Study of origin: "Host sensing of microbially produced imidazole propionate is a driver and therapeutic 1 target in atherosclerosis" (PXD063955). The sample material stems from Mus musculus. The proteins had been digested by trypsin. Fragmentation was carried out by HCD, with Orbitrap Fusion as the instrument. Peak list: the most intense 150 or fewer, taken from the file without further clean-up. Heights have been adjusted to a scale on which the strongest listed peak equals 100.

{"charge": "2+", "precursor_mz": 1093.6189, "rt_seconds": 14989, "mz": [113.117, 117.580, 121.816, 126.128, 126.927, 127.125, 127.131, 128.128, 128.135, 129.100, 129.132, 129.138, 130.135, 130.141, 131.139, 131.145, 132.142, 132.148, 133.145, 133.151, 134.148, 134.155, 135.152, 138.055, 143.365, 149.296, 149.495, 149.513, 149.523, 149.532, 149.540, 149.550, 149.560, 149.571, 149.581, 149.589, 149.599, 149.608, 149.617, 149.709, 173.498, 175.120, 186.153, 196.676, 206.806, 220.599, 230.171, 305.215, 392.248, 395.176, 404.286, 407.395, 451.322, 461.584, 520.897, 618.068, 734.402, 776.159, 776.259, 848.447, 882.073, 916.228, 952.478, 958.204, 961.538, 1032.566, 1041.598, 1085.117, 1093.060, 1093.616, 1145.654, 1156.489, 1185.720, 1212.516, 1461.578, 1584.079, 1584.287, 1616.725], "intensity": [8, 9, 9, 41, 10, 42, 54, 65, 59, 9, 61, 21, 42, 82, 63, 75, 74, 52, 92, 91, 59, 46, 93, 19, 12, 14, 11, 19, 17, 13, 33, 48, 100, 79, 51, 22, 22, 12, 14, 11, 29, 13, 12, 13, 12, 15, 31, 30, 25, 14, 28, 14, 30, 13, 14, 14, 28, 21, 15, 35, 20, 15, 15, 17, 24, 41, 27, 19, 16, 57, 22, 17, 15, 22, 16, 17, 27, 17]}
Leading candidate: [+304.2071]-SINDNIAIFTDVQK[+304.2071] 99%
PTMs: a TMTpro tag on the N-terminus and a TMTpro tag on K14
Precursor mass error: -0.3 ppm
Backbone bonds with an ion: 7 of 13
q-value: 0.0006
From protein: Cytoskeleton-associated protein 4 (Ckap4, Q8BMK4)
Residues: 226-239
Measured neutral mass: 2185.223 Da
Order not fixed by the main ion series: I2-D4, F9-Q13
Annotated peaks: 451.322 y1 | 1041.598 y6 | 392.248 b1 | 734.402 b4 | 848.447 b5 | 961.538 b6 | 1032.566 b7 | 1145.654 b8 | 1085.117 p-NH3^2 | 305.215 cleaved tag | 126.128 reporter ion | 127.125 reporter ion | 127.131 reporter ion | 128.128 reporter ion | 128.135 reporter ion | 129.132 reporter ion | 129.138 reporter ion | 130.135 reporter ion | 130.141 reporter ion | 131.139 reporter ion | 131.145 reporter ion | 132.142 reporter ion | 132.148 reporter ion | 133.145 reporter ion | 133.151 reporter ion | 134.148 reporter ion | 134.155 reporter ion | 135.152 reporter ion